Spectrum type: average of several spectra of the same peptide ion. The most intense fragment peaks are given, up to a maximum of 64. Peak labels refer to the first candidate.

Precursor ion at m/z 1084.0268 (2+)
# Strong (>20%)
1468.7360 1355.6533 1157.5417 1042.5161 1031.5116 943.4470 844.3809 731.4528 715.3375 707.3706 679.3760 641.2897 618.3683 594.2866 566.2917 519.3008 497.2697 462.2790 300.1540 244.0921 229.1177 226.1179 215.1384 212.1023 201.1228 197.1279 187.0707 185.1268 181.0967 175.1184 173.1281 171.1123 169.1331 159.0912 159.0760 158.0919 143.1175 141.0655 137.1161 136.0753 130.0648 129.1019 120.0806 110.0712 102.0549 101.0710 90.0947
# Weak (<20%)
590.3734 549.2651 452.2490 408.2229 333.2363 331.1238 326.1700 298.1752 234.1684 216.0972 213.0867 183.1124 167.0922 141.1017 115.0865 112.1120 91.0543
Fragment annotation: {"175.1184": "y1 +R", "1355.6533": "y11", "1468.7360": "y12 +I", "187.0707": "b2 +GE", "300.1540": "b3 +I", "158.0919": "y1-NH3", "159.0760": "a2", "101.0710": "imm Q", "102.0549": "imm E", "120.0806": "imm F", "136.0753": "imm Y", "159.0912": "imm W"}
Candidate: GEIM[Carbamidomethyl]PNIPQMSAFWYAVR
P(correct): 0.85
Other possibilities: anything else, probability 0.15
Modifications: carbamidomethylation on M4
Monoisotopic mass: 2166.0391 Da
Intensity explained: 24%
Bonds covered: 5 of 17
Protein: Maltose/maltodextrin-binding periplasmic protein (malE, P0AEX9)
Protein positions: 353-370
Residues whose order the peaks leave open: G1-E2, M4-N6, P8-V17

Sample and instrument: The sample is from Escherichia coli. The peptide ions were fragmented by HCD.